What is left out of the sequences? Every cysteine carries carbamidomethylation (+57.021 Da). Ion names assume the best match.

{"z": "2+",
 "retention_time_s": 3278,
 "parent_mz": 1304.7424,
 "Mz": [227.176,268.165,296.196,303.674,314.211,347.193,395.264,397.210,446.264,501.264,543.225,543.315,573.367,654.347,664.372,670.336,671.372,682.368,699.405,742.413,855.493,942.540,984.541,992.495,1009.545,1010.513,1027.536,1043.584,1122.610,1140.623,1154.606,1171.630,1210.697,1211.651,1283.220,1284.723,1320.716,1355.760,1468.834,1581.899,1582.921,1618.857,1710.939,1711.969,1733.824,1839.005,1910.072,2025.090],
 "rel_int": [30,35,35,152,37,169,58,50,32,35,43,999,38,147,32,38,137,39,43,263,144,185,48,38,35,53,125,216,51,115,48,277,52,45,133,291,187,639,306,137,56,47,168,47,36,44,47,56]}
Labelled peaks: 227.176 b2; 268.165 internal PVA; 296.196 b3-18; 314.211 b3; 347.193 y3; 395.264 b4-18; 397.210 internal PVAE; 446.264 y4; 543.315 y5; 654.347 y6-17; 671.372 y6; 682.368 b6-17; 699.405 b6; 1009.545 b9-18; 1010.513 b9-17; 1027.536 b9; 1043.584 y10; 1122.610 b10-18; 1140.623 b10; 1154.606 y11-17; 1171.630 y11; 1284.723 y12; 1355.760 y13; 1468.834 y14; 1581.899 y15; 1710.939 y16; 1839.005 y17; 1910.072 y18; 2025.090 y19
Peptide matches:
1) LLSVK[Carbamyl]DAQELIALQASLTQPVAEK (90%)
PTMs: carbamylation on K5
Elemental formula: C115H198N30O38
Monoisotopic mass: 2607.4483 Da
Precursor mass error: +8.4 ppm
Backbone bonds with an ion: 16 of 23
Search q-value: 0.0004
Order taken from the database: V4-K5, A15-T18, A22-K24

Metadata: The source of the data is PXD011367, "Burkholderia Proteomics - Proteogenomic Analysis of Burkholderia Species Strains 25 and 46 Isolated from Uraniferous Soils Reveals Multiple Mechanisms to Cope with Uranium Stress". The biological material was derived from Burkholderia sp. H5.7(2011). Cell pellets lysed in SDS buffer with freeze-thaw and bead beating; SDS-PAGE lanes cut into four sections, in-gel trypsin digestion; nanoLC C18 60 min gradient, Q Exactive HF data-dependent MS/MS; three technical replicates. Experimental condition: strain: SRS-46; genome: SAMN08567954; material: cells; treatment: uranyl nitrate; dose: 1000 µM uranium; time: 1 day; medium: 4 M medium with 0.04% yeast extract. Proteins were digested with trypsin.